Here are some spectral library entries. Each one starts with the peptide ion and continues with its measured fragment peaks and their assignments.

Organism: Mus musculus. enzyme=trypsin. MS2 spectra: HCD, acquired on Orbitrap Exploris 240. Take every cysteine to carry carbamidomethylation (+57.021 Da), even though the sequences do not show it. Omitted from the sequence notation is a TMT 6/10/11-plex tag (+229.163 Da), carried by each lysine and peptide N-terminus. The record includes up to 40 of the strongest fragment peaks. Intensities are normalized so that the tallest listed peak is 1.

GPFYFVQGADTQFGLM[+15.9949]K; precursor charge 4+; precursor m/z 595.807
120.079|1.00 "Imm-F"
136.074|0.30 "Imm-Y"
143.116|0.04
175.116|0.05
187.141|0.04
199.068|0.06 "DT-H2O internal"
217.079|0.07 "DT internal"
230.166|0.13 "whole tag"
240.094|0.05
262.156|0.05 "y2²⁺"
268.088|0.07
286.099|0.14
287.187|0.06 "b1"
327.124|0.09 "DTQ-H2O internal"
345.134|0.06 "DTQ internal"
376.270|0.24 "y1"
438.155|0.04
456.165|0.06
459.306|0.28 "y2-CH4SO"
503.310|0.14 "a3"
523.303|0.22 "y2"
531.304|0.41 "b3"
572.387|0.10 "y3-CH4SO"
629.408|0.38 "y4-CH4SO"
636.384|0.05 "y3"
660.376|0.15
661.377|0.17
666.370|0.38 "a4"
693.405|0.18 "y4"
694.364|0.99 "b4"
773.456|0.14
774.458|0.26
776.473|0.23 "y5-CH4SO"
813.435|0.20 "a5"
840.474|0.12 "y5"
841.429|0.56 "b5"
887.547|0.09
904.534|0.05 "y6-CH4SO"
912.503|0.05 "a6"
940.497|0.12 "b6"
Conf.: confident, 99%

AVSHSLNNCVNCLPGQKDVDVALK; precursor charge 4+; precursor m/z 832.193
110.070|0.40 "Imm-H"
230.166|0.37 "whole tag"
248.177|0.10
275.076|0.12 "NC internal"
298.685|0.11
312.682|0.15 "b4²⁺"
347.193|0.23 "b5-H2O²⁺"
356.198|0.27 "b5²⁺"
376.269|0.29 "y1"
469.759|0.26 "b7²⁺"
487.300|0.25 "b3"
489.352|0.16 "y2"
526.780|0.35 "b8²⁺"
535.293|0.14
560.387|0.17 "y3"
561.289|0.20
584.284|0.12
592.797|0.13
596.364|0.11 "a4"
598.280|0.14 "b9-NH3²⁺"
606.795|0.16 "b9²⁺"
624.358|0.23 "b4"
659.454|0.25 "y4"
699.356|0.11
711.386|0.19 "b5"
713.349|0.10 "b11²⁺"
755.414|0.09 "PGQKD internal"
774.481|0.13 "y5"
814.479|1.00 "y11²⁺"
871.021|0.09 "y12²⁺"
873.546|0.11 "y6"
938.510|0.09 "b7"
951.534|0.10
969.505|0.15
1008.056|0.11 "y14²⁺"
1008.557|0.20 "y14²⁺ 13C"
1127.543|0.10
1131.553|0.14
1230.623|0.11
1627.959|0.09 "y11"
Conf.: confident, 99%

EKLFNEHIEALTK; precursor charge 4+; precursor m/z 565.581
110.070|0.85 "Imm-H"
120.079|0.03 "Imm-F"
215.136|0.02 "LT internal"
223.152|0.03
230.167|0.12 "whole tag"
243.130|0.02 "IE internal"
314.167|0.02 "IEA internal"
358.733|0.03 "b2²⁺"
376.270|0.13 "y1"
401.277|0.02
415.275|0.08 "b3²⁺"
437.587|0.03
437.915|0.03
443.589|0.13
452.921|0.18 "b7³⁺"
474.810|0.03
477.316|0.28 "y2"
488.808|0.14 "b4²⁺"
490.614|0.03 "b8³⁺"
531.831|0.07
533.629|0.07 "b9³⁺"
545.828|0.40 "b5²⁺"
586.320|0.02
590.399|0.14 "y3"
596.351|0.40
610.349|1.00 "b6²⁺"
656.367|0.03
656.879|0.02
661.434|0.24 "y4"
664.880|0.16
678.876|0.17 "b7²⁺"
772.465|0.06 "y5-H2O"
790.474|0.23 "y5"
799.938|0.02 "b9²⁺"
903.555|0.05 "y6"
1062.569|0.02
1064.575|0.02
1065.573|0.02
1090.649|0.03 "b5"
1219.690|0.06 "b6"
Conf.: confident, 98%